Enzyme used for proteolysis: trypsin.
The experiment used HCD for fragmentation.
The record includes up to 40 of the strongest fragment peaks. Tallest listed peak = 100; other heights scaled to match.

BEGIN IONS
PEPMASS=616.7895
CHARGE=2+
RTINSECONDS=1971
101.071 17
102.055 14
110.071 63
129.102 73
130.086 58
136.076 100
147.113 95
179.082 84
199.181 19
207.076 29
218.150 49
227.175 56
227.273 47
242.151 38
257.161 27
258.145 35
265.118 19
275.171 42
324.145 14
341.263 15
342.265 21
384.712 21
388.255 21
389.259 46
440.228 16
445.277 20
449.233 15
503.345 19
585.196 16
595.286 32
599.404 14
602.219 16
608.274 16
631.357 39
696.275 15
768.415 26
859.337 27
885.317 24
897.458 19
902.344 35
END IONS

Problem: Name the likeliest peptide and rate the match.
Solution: (carb)-YEEHWNLAK (very likely)

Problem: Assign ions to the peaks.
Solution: 136.076 (imm. Y); 147.113 (y1); 179.082 (a1); 129.102 (y1-H2O); 110.071 (imm. H); 130.086 (y1-NH3); 218.150 (y2); 631.357 (y5); 902.344 (b6); 207.076 (b1); 768.415 (y6); 885.317 (b6-NH3); 384.712 (y6²⁺); 445.277 (y4); 897.458 (y7); 602.219 (b4); 608.274 (prec-NH3²⁺); 440.228 (y7-H2O²⁺); 449.233 (y7²⁺); 324.145 (internal HW); 102.055 (imm. E)

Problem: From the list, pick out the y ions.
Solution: y1, y2, y4, y5, y6 and y7.

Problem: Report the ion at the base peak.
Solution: m/z 136.076: imm. Y, the immonium ion of tyrosine.

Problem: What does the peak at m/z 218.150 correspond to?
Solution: m/z 218.150 is assigned as y2, that is, the last 2 residues (AK), charge 1+.

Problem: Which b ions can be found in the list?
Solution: b1, b4 and b6.